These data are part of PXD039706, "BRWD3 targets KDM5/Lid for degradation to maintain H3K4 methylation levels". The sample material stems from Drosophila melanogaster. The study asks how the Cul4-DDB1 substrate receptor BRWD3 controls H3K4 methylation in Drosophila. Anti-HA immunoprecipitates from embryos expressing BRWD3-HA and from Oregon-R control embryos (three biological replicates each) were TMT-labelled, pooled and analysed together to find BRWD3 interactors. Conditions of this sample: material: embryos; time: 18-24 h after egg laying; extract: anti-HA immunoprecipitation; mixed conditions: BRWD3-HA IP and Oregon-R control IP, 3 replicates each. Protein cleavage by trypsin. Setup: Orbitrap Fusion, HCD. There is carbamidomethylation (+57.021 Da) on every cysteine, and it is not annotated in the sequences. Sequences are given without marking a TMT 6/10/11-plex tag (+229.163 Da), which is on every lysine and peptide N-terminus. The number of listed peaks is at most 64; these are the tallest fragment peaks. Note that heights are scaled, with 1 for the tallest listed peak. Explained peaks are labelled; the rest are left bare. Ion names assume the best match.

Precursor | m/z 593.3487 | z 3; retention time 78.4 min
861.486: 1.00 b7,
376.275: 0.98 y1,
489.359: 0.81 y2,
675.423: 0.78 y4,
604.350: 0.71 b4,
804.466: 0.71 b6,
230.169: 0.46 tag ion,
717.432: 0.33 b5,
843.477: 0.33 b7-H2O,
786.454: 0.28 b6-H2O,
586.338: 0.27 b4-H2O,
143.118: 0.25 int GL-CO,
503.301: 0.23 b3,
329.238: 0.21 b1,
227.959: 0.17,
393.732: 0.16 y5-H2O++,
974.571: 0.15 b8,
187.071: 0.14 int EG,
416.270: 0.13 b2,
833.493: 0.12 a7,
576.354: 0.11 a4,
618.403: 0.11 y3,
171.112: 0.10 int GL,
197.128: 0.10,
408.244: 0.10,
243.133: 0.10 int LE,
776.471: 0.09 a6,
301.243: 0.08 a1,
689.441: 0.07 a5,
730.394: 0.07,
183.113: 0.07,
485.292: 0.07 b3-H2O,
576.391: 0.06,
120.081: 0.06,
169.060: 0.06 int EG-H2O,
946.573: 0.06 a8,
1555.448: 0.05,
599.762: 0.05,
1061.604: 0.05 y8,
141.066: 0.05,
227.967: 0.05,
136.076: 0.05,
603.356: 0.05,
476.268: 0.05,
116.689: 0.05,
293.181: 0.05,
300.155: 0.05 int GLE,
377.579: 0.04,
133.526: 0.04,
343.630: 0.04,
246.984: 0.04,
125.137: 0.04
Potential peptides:
1. VSSTLSGLEGELK - high
Chemical formula: C72[13C]8H138N16[15N]2O26 | Precursor error: +0.2 ppm | Intensity explained: 87% | Cleavages seen: 12 of 12 | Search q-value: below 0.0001 | Source protein: Arginine kinase 1 (Argk1, P48610) | Residues: 152-164 | Neutral mass: 1777.024 Da | Order taken from the database: none